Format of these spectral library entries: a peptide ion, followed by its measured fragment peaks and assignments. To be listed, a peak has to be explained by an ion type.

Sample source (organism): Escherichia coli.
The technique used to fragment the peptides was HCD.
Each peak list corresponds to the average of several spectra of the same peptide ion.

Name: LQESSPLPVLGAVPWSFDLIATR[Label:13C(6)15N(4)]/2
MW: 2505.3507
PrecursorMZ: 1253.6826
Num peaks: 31
101.071 21 Imm-Q
120.081 25 Imm-F
159.091 40 Imm-W
185.092 11 SP internal
185.127 33 y1+
225.123 20 b2-NH3+
240.097 9 QE-H2O internal
242.149 72 b2+
258.108 24 QE internal
280.164 10 SPL-H2O internal
284.138 10 PW internal
286.174 10 y2+
298.175 13 SPL internal
308.196 11 PLP internal
325.186 12 GAVP internal
339.203 13 y3-H2O+
357.211 25 y3+
367.232 11 PVLG internal
371.191 25 b3+
407.264 18 PLPV internal
452.285 17 y4-H2O+
470.294 12 y4+
583.378 81 y5+
633.265 15 PWSFD internal
698.406 8 y6+
932.506 10 y8+
1215.636 100 y10+
1314.703 14 y11+
1442.762 27 y13+
1555.845 15 y14+
1751.966 25 y16+
Match probability: 0.99

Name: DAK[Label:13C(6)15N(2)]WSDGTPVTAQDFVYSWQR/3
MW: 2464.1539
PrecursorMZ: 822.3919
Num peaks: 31
101.071 12 Imm-Q
120.081 10 Imm-F
136.075 14 Imm-Y
159.091 100 Imm-W
169.133 49 PV-CO internal
173.128 14 VT-CO internal
175.119 34 y1+
197.128 34 PV internal
201.123 22 VT internal
203.066 9 SD internal
256.092 8 DGT-H2O internal
274.103 8 DGT internal
303.177 13 y2+
315.129 9 AQD internal
361.134 12 SDGT internal
369.213 11 PVTA internal
389.145 8 WSD internal
489.256 15 y3+
497.271 9 PVTAQ internal
576.287 43 y4+
612.297 11 PVTAQD internal
739.350 53 y5+
798.892 12 y13++
799.395 15 y13++ 13C
838.419 23 y6+
985.487 53 y7+
1100.514 27 y8+
1228.572 28 y9+
1299.609 28 y10+
1400.656 44 y11+
1596.777 51 y13+
Match probability: 0.99

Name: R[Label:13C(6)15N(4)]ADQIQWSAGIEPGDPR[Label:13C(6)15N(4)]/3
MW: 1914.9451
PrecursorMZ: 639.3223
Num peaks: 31
101.071 5 Imm-Q
102.055 2 Imm-E
131.081 1 SA-CO internal
143.118 5 GI-CO internal
159.077 2 SA internal
159.091 20 Imm-W
167.116 2 y1-H2O+
171.112 2 GI internal
185.127 24 y1+
199.107 1 y3++
216.097 1 SAG internal
264.169 3 y2-H2O+
282.179 100 y2+
353.180 13 b3+
370.206 1 QIQ internal
481.238 15 b4+
551.280 7 y5+
566.327 7 a5+
594.322 8 b5+
680.322 2 y6+
694.386 6 a6+
722.380 16 b6+
793.407 2 y7+
850.427 2 y8+
880.464 3 a7+
908.458 2 b7+
967.496 2 a8+
977.477 2 b8-H2O+
995.491 1 b8+
1095.554 2 a10+
1123.549 5 b10+
Match probability: 0.99